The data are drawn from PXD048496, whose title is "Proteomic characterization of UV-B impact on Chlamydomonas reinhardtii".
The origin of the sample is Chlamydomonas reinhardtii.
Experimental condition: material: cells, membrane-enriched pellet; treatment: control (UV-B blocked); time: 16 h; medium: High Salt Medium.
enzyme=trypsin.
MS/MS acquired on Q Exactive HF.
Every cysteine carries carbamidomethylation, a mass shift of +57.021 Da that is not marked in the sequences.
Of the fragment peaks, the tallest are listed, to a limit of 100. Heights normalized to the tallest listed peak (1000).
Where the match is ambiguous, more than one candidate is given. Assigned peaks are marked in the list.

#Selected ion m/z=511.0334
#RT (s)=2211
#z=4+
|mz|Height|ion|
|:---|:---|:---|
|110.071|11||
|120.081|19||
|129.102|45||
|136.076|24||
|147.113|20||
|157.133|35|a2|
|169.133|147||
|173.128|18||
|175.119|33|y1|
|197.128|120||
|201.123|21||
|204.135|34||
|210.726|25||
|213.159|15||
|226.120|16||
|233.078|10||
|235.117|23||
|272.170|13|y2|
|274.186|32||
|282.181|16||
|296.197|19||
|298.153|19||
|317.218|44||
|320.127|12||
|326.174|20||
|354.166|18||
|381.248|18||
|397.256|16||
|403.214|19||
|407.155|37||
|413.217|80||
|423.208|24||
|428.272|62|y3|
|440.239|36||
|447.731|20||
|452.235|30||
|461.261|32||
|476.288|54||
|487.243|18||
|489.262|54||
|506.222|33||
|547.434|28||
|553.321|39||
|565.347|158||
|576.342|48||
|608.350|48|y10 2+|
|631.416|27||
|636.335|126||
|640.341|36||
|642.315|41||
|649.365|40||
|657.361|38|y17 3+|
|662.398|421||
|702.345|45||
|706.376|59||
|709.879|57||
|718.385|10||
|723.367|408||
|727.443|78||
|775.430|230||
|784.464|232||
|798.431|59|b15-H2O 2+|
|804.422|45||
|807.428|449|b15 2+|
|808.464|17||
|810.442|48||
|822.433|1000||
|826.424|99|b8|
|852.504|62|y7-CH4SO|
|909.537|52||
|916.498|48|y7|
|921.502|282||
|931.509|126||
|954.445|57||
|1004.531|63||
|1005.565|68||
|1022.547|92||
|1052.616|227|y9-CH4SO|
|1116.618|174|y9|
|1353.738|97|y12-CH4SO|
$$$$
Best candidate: ALDKPVSDVTVLM(ox)LDRPR [0.90]
Mods: oxidation on M13 | Calculated monoisotopic mass: 2040.1038 Da | Bonds covered: 7 of 17 | Measured neutral mass: 2040.104 Da | Stretches of unproven order: L2-D8, T10-V11, L12-D15
Probably co-isolated: PVVSFGDIGK [z=2] - y1 (147.113), b2 (197.128), y2 (204.135), b3 (296.197), y3 (317.218), y6 (636.335), b7 (702.345), y7 (723.367), y8 (822.433), y9 (921.502)